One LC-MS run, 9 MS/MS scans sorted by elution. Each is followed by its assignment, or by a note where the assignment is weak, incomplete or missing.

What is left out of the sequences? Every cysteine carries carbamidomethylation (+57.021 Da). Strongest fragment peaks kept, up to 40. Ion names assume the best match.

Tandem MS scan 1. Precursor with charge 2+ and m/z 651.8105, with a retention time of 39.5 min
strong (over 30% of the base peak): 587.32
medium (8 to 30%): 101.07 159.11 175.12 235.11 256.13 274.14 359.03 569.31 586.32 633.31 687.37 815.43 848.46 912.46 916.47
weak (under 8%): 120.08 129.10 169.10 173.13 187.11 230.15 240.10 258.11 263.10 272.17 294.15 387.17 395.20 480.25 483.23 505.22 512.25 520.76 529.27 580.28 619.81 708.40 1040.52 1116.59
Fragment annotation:
175.12	y1 +R
708.40	y5
912.46	y7 +GM(+15.99)
1040.52	y8 +Q
520.76	y8²⁺
263.10	b2 +DF
848.46	y7-CH4SO
512.25	y8-NH3²⁺
235.11	a2
619.81	p-CH4SO²⁺
101.07	immonium Q
120.08	immonium F
Potential peptides:
1) DFQGM(+15.99)LEYKR (strong, 90%)
Modified residues: oxidation on M5; Formula: C57H87N15O18S; Error: -0.7 ppm; Cleavages seen: 4 of 9; Taxon: Mus musculus

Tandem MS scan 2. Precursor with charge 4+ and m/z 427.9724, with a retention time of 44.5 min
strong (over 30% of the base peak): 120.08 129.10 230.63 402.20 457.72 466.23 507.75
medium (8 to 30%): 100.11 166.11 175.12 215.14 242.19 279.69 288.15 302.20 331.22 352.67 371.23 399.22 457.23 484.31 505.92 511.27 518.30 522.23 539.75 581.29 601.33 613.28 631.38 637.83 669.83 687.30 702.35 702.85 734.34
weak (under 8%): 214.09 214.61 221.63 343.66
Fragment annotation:
175.12	y1 +R
331.22	y2 +R
166.11	y2²⁺
230.63	y3²⁺ +E
288.15	y4²⁺ +D
352.67	y5²⁺ +E
402.20	y6²⁺ +V
466.23	y7²⁺ +Q
539.75	y8²⁺ +M(+15.99)
613.28	y9²⁺ +F
669.83	y10²⁺ +I
734.34	y11²⁺ +E
242.19	b2 +LK
371.23	b3 +E
484.31	b4 +I
631.38	b5 +F
221.63	y3-H2O²⁺
687.30	y5-NH3
343.66	y5-H2O²⁺
457.23	y7-H2O²⁺
457.72	y7-NH3²⁺
507.75	y8-CH4SO²⁺
581.29	y9-CH4SO²⁺
637.83	y10-CH4SO²⁺
702.35	y11-CH4SO²⁺
518.30	int. KEIF
120.08	immonium F
702.85	y11-CH4SO²⁺ iso1
Potential peptides:
1) LKEIFM(+15.99)QVEDERR (very strong, 99%)
Modified residues: oxidation on M6; Formula: C73H121N21O24S; Error: -0.5 ppm; Cleavages seen: 11 of 12; Taxon: Mus musculus

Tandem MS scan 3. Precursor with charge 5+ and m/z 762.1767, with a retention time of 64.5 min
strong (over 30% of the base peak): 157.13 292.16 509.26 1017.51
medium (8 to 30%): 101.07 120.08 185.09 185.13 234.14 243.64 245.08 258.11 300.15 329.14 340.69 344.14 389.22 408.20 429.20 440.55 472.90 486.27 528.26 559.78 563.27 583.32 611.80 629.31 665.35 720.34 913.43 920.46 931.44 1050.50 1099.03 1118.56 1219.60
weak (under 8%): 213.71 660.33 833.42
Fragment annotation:
234.14	y2 +SK
720.34	y6
833.42	y7 +L
920.46	y8 +S
1017.51	y9 +P
509.26	y9²⁺
1118.56	y10 +T
559.78	y10²⁺
1219.60	y11 +T
1050.50	y19²⁺
1099.03	y20²⁺ +P
185.13	b2 +AL
300.15	b3 +D
429.20	b4 +E
528.26	b5 +V
629.31	b6 +T
931.44	b9 +SSQ
913.43	b9-H2O
157.13	a2
185.09	int. PS
245.08	int. DE
258.11	int. QE
292.16	int. PPP
329.14	int. QEA
344.14	int. DEV
389.22	int. PPPP
486.27	int. PPPPP
583.32	int. PPPPPP
101.07	immonium Q
Potential peptides:
1) ALDEVTSSQPPPPPPPPPPTQEAQETTPSLDEELSK (strong, 90%)
Modified residues: none; Formula: C166H260N40O62; Error: +1.3 ppm; Cleavages seen: 15 of 35; Taxon: Mus musculus

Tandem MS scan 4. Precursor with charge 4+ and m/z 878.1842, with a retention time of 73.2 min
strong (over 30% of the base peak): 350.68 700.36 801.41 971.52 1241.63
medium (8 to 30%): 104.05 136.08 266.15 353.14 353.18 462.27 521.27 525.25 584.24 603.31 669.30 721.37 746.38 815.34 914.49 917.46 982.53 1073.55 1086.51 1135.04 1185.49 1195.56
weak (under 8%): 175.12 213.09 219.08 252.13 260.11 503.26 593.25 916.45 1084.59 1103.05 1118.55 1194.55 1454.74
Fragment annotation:
175.12	y1 +R
603.31	y5
700.36	y6 +P
350.68	y6²⁺
801.41	y7 +T
914.49	y8 +L
971.52	y9 +G
1084.59	y10 +L
1454.74	y14
1086.51	y21²⁺
1135.04	y22²⁺ +P
260.11	b3 +GAM
525.25	b6 +PPA
721.37	b8 +PV
1073.55	b12
1241.63	b14 +PA
1103.05	y22-CH4SO²⁺
213.09	int. PD
252.13	int. PPG
266.15	int. PPA
353.18	int. PPGT
462.27	int. PPAPV
521.27	int. PPGTPA
104.05	immonium M
Potential peptides:
1) GAMPPAPVPPGTPAPPGPATM(+15.99)M(+15.99)PDGTLGLTPPTTER (strong, 90%)
Modified residues: oxidation on M21 and oxidation on M22; Formula: C153H245N39O49S3; Error: +1.0 ppm; Cleavages seen: 14 of 35; Taxon: Mus musculus

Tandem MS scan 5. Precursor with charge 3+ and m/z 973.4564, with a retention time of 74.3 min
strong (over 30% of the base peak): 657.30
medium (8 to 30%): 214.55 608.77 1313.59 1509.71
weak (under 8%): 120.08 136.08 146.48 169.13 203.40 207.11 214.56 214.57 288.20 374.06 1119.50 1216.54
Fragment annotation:
288.20	y2 +LR
1119.50	y10
1216.54	y11 +P
608.77	y11²⁺
1313.59	y12 +P
657.30	y12²⁺
1509.71	y14 +PV
120.08	immonium F
136.08	immonium Y
Potential peptides:
1) LLSQEEGEYFNVPVPPEGSEGNEELR (weak, 60%)

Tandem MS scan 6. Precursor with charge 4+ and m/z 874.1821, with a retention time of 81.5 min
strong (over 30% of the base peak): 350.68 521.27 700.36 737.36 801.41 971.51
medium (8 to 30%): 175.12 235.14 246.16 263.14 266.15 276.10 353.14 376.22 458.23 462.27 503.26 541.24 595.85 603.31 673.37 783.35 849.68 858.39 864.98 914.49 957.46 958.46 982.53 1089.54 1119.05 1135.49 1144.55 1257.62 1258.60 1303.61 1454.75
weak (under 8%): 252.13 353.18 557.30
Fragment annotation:
175.12	y1 +R
603.31	y5
700.36	y6 +P
350.68	y6²⁺
801.41	y7 +T
914.49	y8 +L
971.51	y9 +G
1454.75	y14
1119.05	y22²⁺
276.10	b3 +GAM(+15.99)
541.24	b6 +PPA
737.36	b8 +PV
1089.54	b12
1257.62	b14 +PA
673.37	b8-CH4SO
252.13	int. PPG
266.15	int. PPA
353.18	int. PPGT
462.27	int. PPAPV
521.27	int. PPGTPA
Potential peptides:
1) GAM(+15.99)PPAPVPPGTPAPPGPATMMPDGTLGLTPPTTER (strong, 90%)
Modified residues: oxidation on M3; Formula: C153H245N39O48S3; Error: -2.8 ppm; Cleavages seen: 12 of 35; Taxon: Mus musculus

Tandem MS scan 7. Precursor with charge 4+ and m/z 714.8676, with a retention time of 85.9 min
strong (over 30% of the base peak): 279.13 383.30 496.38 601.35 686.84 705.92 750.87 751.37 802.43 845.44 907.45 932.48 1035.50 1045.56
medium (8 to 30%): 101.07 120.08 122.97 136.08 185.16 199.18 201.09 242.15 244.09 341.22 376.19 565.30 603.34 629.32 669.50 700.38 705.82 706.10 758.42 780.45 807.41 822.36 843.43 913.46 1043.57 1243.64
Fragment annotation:
603.34	y5
802.43	y7 +AQ
1043.57	y9 +LQ
1243.64	y11 +AE
565.30	b10²⁺
629.32	b11²⁺ +Q
686.84	b12²⁺ +D
750.87	b13²⁺ +Q
807.41	b14²⁺ +I
907.45	b16²⁺ +AE
913.46	y8-NH3
101.07	immonium Q
751.37	b13²⁺ iso1
Potential peptides:
1) RKLDGETTDLQDQIAELQAQVDELK (strong, 90%)
Modified residues: none; Formula: C120H202N34O46; Error: -3.5 ppm; Cleavages seen: 8 of 24; Taxon: Mus musculus

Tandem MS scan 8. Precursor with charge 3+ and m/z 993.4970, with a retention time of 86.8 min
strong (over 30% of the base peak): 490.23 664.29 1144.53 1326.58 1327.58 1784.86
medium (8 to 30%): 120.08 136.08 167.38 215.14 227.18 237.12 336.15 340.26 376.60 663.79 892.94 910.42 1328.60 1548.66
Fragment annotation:
910.42	y8
1144.53	y10 +PH
1784.86	y16
892.94	y16²⁺
336.15	b3 +TYA
490.23	b5-H2O
237.12	a2
120.08	immonium F
136.08	immonium Y
Potential peptides:
1) TYATALGQGAFLPTELSLPHPDTQIHAE (weak, 60%)

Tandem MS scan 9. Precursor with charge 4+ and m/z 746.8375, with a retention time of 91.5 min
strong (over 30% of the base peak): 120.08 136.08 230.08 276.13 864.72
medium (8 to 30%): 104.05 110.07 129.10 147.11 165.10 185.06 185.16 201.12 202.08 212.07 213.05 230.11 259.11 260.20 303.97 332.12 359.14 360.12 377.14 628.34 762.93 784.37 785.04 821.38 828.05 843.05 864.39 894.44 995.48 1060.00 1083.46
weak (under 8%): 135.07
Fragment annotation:
147.11	y1 +K
260.20	y2 +L
894.44	y15²⁺
995.48	y17²⁺ +AM
1060.00	y18²⁺ +E
784.37	y20³⁺ +TM
230.08	b2 +DN
377.14	b3 +F
129.10	y1-H2O
212.07	b2-H2O
213.05	b2-NH3
359.14	b3-H2O
360.12	b3-NH3
202.08	a2
201.12	int. LS
276.13	int. FQ
332.12	int. MEA
104.05	immonium M
110.07	immonium H
120.08	immonium F
Potential peptides:
1) DNFQETMEAMHIM(+15.99)GFSHEEILSMLK (weak, 55%)
2) DNFQETMEAMHIMGFSHEEILSM(+15.99)LK (very weak, 30%)
3) DNFQETMEAM(+15.99)HIMGFSHEEILSMLK (very weak, 5%)
The fragments leave the site open.
Taxon: Mus musculus

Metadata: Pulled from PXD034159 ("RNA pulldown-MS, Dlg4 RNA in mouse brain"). The biological source of the sample is Mus musculus. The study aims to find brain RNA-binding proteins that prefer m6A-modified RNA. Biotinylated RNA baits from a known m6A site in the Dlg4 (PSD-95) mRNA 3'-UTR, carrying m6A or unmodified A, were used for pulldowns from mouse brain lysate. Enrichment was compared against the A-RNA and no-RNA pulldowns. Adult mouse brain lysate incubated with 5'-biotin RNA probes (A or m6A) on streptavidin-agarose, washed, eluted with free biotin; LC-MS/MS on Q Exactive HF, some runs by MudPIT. Experimental condition: material: brain lysate; extract: RNA pulldown eluate (biotin elution). Protease used: trypsin. Spectra were acquired on Q Exactive HF.